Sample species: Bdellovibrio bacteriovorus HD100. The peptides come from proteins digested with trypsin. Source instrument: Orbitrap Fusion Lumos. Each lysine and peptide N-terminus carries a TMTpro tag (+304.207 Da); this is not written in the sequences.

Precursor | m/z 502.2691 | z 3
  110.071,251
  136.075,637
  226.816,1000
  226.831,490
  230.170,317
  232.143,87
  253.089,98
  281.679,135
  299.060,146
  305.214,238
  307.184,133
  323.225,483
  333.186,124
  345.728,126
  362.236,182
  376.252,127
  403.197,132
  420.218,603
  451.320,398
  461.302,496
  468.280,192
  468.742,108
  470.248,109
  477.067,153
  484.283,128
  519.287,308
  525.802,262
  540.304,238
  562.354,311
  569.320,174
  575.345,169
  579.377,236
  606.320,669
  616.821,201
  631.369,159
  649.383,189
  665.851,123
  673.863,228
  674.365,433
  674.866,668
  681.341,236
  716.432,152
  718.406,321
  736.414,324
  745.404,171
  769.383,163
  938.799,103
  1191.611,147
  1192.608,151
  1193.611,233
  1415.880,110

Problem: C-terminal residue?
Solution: Arginine, R.

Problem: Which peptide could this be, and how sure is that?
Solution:
#1 GVTSSYSVSGTR, 0.99

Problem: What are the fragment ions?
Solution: 606.320 = y6 | 136.075 = imm. Y | 420.218 = y4 | 461.302 = b2 | 736.414 = b5 | 718.406 = b5-18 | 562.354 = b3 | 519.287 = y5 | 305.214 = tag ion | 649.383 = b4 | 362.236 = b1 | 769.383 = y7 | 631.369 = b4-18 | 403.197 = y4-17 | 333.186 = y3

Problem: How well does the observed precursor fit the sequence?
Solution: Referenced to the computed m/z of 502.2691, the error is +0.1 ppm.

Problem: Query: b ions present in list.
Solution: b1, b2, b3, b4 and b5.